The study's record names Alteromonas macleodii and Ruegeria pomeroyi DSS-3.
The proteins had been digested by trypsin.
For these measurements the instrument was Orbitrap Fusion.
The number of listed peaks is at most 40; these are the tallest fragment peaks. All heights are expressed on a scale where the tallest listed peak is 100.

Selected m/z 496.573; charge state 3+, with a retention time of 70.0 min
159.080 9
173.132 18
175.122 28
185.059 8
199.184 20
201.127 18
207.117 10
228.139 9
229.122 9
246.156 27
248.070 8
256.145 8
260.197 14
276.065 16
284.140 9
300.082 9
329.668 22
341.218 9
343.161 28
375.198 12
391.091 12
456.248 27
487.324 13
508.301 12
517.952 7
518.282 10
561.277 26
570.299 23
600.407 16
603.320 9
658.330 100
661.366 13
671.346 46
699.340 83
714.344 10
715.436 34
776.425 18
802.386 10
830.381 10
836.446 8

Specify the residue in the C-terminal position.
Arginine (R).

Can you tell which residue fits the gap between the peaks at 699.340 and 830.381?
A residue mass of 131.040, that of methionine (M), matches the observed gap of 131.041.

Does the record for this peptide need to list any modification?
No, nothing to report.

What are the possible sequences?
1) ARVENEMPWEAR (confident)

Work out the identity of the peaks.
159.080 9 unassigned
173.132 18 unassigned
175.122 28 unassigned
185.059 8 unassigned
199.184 20 unassigned
201.127 18 unassigned
207.117 10 unassigned
228.139 9 unassigned
229.122 9 unassigned
246.156 27 y2
248.070 8 unassigned
256.145 8 PW-CO internal
260.197 14 unassigned
276.065 16 unassigned
284.140 9 PW internal
300.082 9 unassigned
329.668 22 y5++
341.218 9 unassigned
343.161 28 VEN internal
375.198 12 y3
391.091 12 unassigned
456.248 27 unassigned
487.324 13 unassigned
508.301 12 unassigned
517.952 7 unassigned
518.282 10 unassigned
561.277 26 y4
570.299 23 b5
600.407 16 unassigned
603.320 9 unassigned
658.330 100 y5
661.366 13 unassigned
671.346 46 a6
699.340 83 b6
714.344 10 unassigned
715.436 34 unassigned
776.425 18 unassigned
802.386 10 a7
830.381 10 b7
836.446 8 unassigned

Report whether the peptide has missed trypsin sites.
Yes: after R2 (1 in all).

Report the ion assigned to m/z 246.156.
The peak at m/z 246.156 belongs to y2, i.e. the last 2 residues (AR), charge 1+.

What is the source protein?
AMP-binding enzyme (SPO3003, Q5LP47, Ruegeria pomeroyi), residues 10 to 21.